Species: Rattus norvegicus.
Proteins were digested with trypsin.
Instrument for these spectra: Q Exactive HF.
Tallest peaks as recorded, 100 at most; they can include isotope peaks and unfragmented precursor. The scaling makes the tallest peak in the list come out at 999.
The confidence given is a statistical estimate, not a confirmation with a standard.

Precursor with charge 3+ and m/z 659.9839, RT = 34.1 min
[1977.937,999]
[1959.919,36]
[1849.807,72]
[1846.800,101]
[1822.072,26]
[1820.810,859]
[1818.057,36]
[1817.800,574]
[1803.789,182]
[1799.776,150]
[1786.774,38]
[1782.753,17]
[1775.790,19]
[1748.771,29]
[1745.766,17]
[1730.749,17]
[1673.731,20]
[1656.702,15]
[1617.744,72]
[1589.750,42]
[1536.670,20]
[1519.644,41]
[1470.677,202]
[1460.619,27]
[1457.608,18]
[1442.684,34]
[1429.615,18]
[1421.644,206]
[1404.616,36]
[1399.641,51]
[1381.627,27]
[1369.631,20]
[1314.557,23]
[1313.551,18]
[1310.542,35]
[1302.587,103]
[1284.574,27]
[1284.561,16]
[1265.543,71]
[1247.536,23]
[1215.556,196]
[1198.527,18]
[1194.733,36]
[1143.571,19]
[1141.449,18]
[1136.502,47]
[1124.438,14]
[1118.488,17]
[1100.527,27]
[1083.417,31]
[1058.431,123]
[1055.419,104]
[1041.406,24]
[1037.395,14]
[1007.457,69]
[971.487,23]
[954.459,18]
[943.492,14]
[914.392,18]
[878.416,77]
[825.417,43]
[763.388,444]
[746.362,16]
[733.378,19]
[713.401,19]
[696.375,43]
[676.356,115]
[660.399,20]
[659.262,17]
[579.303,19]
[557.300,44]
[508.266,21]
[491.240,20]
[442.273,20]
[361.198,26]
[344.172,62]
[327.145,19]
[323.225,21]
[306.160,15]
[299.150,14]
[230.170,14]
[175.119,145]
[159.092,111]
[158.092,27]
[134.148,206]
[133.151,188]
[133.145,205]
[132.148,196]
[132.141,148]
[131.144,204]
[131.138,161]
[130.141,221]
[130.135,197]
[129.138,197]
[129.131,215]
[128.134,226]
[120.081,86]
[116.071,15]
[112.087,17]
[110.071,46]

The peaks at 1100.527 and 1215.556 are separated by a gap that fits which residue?
The separation is 115.029, consistent with aspartate (D) at residue mass 115.027.

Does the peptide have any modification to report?
Reportable modification: yes; a TMTpro tag on the N-terminus.

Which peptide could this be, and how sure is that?
[TMTpro]-HDREEEDSPAFWR (99%)

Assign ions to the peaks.
m/z 175.119: y1
m/z 361.198: y2
m/z 508.266: y3
m/z 579.303: y4
m/z 676.356: y5
m/z 763.388: y6
m/z 878.416: y7
m/z 1007.457: y8
m/z 1136.502: y9
m/z 1265.543: y10
m/z 1421.644: y11
m/z 1536.670: y12
m/z 442.273: b1
m/z 557.300: b2
m/z 713.401: b3
m/z 971.487: b5
m/z 1100.527: b6
m/z 1215.556: b7
m/z 1302.587: b8
m/z 1399.641: b9
m/z 1470.677: b10
m/z 1617.744: b11
m/z 158.092: y1-NH3
m/z 344.172: y2-NH3
m/z 491.240: y3-NH3
m/z 746.362: y6-NH3
m/z 1118.488: y9-H2O
m/z 1247.536: y10-H2O
m/z 1404.616: y11-NH3
m/z 1519.644: y12-NH3
m/z 696.375: b3-NH3
m/z 825.417: b4-NH3
m/z 954.459: b5-NH3
m/z 1198.527: b7-NH3
m/z 1284.574: b8-H2O
m/z 1381.627: b9-H2O
m/z 943.492: a5
m/z 1442.684: a10
m/z 1589.750: a11
m/z 1977.937: precursor
m/z 110.071: immonium H
m/z 112.087: immonium R-NH3
m/z 120.081: immonium F
m/z 159.092: immonium W
m/z 128.134: reporter
m/z 129.131: reporter
m/z 129.138: reporter
m/z 130.135: reporter
m/z 130.141: reporter
m/z 131.138: reporter
m/z 131.144: reporter
m/z 132.141: reporter
m/z 132.148: reporter
m/z 133.145: reporter
m/z 133.151: reporter
m/z 134.148: reporter